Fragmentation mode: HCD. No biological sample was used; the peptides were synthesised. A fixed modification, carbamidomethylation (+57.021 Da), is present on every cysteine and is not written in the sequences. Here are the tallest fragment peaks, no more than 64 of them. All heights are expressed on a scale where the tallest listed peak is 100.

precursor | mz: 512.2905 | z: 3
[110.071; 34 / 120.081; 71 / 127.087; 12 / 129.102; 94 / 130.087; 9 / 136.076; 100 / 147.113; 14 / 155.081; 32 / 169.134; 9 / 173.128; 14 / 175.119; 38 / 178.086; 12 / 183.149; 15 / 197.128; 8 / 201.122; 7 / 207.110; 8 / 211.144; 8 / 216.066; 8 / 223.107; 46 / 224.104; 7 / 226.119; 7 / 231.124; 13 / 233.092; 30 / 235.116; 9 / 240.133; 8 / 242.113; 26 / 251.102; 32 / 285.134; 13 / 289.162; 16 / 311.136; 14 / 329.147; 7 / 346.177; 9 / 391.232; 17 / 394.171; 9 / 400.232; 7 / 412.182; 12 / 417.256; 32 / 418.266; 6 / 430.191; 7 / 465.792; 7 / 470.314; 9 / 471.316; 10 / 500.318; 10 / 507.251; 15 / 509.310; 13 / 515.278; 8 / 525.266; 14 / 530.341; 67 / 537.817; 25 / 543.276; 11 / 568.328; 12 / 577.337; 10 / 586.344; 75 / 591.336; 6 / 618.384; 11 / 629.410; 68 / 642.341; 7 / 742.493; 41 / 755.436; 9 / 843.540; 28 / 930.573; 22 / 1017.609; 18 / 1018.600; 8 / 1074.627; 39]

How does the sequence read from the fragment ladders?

The precursor's neutral mass is 1533.850 Da, given m/z 512.2905 and charge 3+.

With water plus a proton (19.018) as the starting point, the y ladder from the C-terminus reads:
y1 175.119: +156.101 = R
y2 289.162: +114.043 = N
y3 417.256: +128.094 = K
y4 530.341: +113.085 = L/I
y5 629.410: +99.069 = V
y6 742.493: +113.083 = L/I
y7 843.540: +101.047 = T
y8 930.573: +87.033 = S
y9 1017.609: +87.036 = S
y10 1074.627: +57.018 = G
MH+ exceeds the last y ion by 460.23, corresponding to a gap of unknown composition

These singly charged ions give only part of the sequence: [gap 460.23]GSSTLVLKNR. Each L may be isoleucine.

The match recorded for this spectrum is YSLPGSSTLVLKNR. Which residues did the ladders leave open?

The gap of 460.23 is YSLP, calculated 460.232.
Whole peptide: calculated 1533.851 Da, measured 1533.850.

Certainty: secure, 99%
Assignments:
m/z 127.09: internal-PG-CO
m/z 136.08: Imm-Y
m/z 155.08: internal-PG
m/z 173.13: internal-SL-CO
m/z 175.12: y1
m/z 183.15: internal-LP-CO
m/z 201.12: internal-SL
m/z 211.14: internal-LP
m/z 223.11: a2
m/z 224.10: internal-PGS-H2O
m/z 233.09: b2-H2O
m/z 242.11: internal-PGS
m/z 251.10: b2
m/z 289.16: y2
m/z 329.15: internal-PGSS
m/z 346.18: b3-H2O
m/z 391.23: y11+++
m/z 400.23: y3-NH3
m/z 417.26: y3
m/z 430.19: internal-PGSST
m/z 465.79: y8++
m/z 509.31: y9++
m/z 530.34: y4
m/z 537.82: y10++
m/z 543.28: internal-PGSSTL
m/z 577.34: y11-H2O++
m/z 586.34: y11++
m/z 629.41: y5
m/z 742.49: y6
m/z 843.54: y7
m/z 930.57: y8
m/z 1017.61: y9
m/z 1074.63: y10